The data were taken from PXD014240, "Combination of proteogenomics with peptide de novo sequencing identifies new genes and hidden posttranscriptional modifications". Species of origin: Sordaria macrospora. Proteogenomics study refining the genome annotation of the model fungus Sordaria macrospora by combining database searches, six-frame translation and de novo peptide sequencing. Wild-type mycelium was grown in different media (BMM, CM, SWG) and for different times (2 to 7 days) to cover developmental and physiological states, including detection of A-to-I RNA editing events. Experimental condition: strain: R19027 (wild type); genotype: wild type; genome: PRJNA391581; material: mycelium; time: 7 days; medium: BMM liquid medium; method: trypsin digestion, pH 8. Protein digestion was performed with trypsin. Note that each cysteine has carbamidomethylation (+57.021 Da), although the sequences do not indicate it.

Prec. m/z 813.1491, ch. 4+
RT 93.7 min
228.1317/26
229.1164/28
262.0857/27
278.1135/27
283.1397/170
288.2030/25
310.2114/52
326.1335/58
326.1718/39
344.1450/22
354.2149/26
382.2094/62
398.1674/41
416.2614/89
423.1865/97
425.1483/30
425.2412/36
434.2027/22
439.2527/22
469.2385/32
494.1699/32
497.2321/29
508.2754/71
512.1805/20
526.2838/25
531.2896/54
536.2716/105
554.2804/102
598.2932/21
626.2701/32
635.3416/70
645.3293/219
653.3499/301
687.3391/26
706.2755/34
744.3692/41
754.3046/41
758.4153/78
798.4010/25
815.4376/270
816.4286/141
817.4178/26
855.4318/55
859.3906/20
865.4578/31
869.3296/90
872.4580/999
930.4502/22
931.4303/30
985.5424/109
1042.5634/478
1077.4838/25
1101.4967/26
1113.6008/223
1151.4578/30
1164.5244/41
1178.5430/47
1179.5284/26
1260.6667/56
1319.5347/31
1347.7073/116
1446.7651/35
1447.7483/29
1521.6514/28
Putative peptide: EVDPLVYNM[Oxidation]SLEDPGQVSFAGIGGLNDQIR (very high, 99%)
Mods: oxidation on M9 | Chemical formula: C141H221N37O49S | Precursor mass error: +0.4 ppm | Intensity explained: 81% | Organism: Sordaria macrospora | Neutral mass: 3248.567 Da | Order not shown by the fragments: E1-V2, P4-L5, Y7-N8, L11-Q16, I29-R30
Annotation: 872.4580 [y8] | 1042.5634 [y10] | 653.3499 [b6] | 815.4376 [y7] | 1113.6008 [y11] | 645.3293 [y5] | 283.1397 [internal PGQ] | 1347.7073 [y13] | 985.5424 [y9] | 536.2716 [b5-H2O] | 554.2804 [b5] | 423.1865 [b4-H2O] | 416.2614 [y3] | 758.4153 [y6] | 635.3416 [b6-H2O] | 382.2094 [internal PGQV] | 326.1335 [b3-H2O] | 1260.6667 [y12] | 855.4318 [y8-NH3] | 531.2896 [y4] | 310.2114 [internal PLV] | 398.1674 [internal DPGQ] | 1164.5244 [b10] | 326.1718 [internal DPL] | 425.2412 [internal VDPL] | 1446.7651 [y14] | 469.2385 [internal PGQVS] | 425.1483 [internal YNM[Oxidation]] | 229.1164 [b2] | 262.0857 [internal NM[Oxidation]] | 278.1135 [internal YN] | 526.2838 [a5] | 798.4010 [b7-H2O] | 288.2030 [y2] | 1077.4838 [b9] | 344.1450 [b3] | 930.4502 [b8] | 512.1805 [internal YNM[Oxidation]S]